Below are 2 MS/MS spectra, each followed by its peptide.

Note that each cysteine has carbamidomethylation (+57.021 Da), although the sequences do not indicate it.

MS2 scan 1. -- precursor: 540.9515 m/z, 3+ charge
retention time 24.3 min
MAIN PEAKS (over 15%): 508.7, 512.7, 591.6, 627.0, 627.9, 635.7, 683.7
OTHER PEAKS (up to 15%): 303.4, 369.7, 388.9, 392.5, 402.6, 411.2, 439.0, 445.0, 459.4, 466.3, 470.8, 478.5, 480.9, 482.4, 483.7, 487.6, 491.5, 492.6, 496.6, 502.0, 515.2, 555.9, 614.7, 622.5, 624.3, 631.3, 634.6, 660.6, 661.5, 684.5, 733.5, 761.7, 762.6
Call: VGVLAASM(ox)EAKASSQR
Reliability: 0.99
Competing matches: none close
Chemical formula: C66H117N21O24S
Interpreted peaks:
439.0: y8^2
512.7: y9^2
555.9: y10^2
591.6: y11^2
627.0: y12^2
683.7: y13^2
761.7: y15^2

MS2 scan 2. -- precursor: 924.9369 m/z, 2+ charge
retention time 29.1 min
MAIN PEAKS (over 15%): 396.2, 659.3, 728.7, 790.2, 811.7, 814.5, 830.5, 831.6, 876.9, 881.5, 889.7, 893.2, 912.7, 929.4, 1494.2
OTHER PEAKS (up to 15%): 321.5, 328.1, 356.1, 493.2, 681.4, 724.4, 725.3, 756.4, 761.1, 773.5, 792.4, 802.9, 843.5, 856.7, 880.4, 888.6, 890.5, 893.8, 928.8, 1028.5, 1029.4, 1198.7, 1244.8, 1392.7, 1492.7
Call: DLKTM(ox)TDVVGNPEEER
Reliability: 0.90
Competing matches: none close
Chemical formula: C75H125N21O31S
Interpreted peaks:
659.3: y5
756.4: y6-NH3
830.5: y7
831.6: y7 isotope
929.4: y8
1028.5: y9
1244.8: y11
1492.7: y13

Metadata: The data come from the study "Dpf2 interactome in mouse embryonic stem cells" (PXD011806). Taxon: Mus musculus. The proteins underwent trypsin digestion. Mass spectrometer LTQ Orbitrap Velos, fragmentation CID. Low-resolution MS/MS; allow 0.5 m/z on fragment masses.